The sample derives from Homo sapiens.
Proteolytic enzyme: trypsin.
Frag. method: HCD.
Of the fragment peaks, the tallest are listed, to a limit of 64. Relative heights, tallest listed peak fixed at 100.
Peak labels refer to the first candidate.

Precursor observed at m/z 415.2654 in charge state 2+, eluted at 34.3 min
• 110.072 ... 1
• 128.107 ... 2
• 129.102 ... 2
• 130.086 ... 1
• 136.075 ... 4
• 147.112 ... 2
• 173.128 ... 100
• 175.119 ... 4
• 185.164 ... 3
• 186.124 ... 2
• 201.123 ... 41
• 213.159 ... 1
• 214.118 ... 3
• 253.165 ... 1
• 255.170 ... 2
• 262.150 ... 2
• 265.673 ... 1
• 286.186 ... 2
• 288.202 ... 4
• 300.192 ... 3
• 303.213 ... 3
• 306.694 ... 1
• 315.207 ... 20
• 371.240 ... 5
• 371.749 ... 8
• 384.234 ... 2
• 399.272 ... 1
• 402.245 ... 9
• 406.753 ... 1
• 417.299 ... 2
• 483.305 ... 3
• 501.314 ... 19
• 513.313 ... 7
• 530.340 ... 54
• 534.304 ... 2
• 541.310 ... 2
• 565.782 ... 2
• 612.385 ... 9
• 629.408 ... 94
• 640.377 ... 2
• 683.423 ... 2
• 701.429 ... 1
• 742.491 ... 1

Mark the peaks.
y(1) 147.11 | y(2) 303.21 | y(4) 530.34 | y(4)²⁺ 265.67 | y(5) 629.41 | y(5)²⁺ 315.21 | y(6) 742.49 | y(6)²⁺ 371.75 | b(2) 201.12 | b(3) 300.19 | b(6) 683.42 | y(1)-H2O 129.10 | y(1)-NH3 130.09 | y(2)-NH3 286.19 | y(3)-NH3 399.27 | y(4)-NH3 513.31 | y(5)-NH3 612.39 | y(5)-NH3²⁺ 306.69 | a(2) 173.13 | parent-NH3²⁺ 406.75 | LV-CO internal 185.16 | VN-CO internal 186.12 | LV internal 213.16 | VN internal 214.12 | NIR internal 384.23 | VNIR internal 483.31

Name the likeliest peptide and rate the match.
SLVNIRK (confidence 98%)

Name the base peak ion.
Assignment for m/z 173.128: a(2), i.e. the first 2 residues (SL), charge 1+, minus CO.

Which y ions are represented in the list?
y1, y2, y4, y5 and y6.